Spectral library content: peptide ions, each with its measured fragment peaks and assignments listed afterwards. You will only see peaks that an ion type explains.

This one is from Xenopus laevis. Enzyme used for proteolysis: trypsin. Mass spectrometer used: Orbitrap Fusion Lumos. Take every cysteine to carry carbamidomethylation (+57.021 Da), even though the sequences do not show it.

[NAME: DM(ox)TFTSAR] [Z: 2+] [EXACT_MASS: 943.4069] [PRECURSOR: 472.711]
peak_mz	Relative intensity	Ion
175.119	314	y1
199.072	127	b2-CH4SO
263.069	372	b2
333.186	175	y3
346.107	206	b3-H2O
434.234	460	y4
581.307	552	y5
682.351	1000	y6
How sure: near certain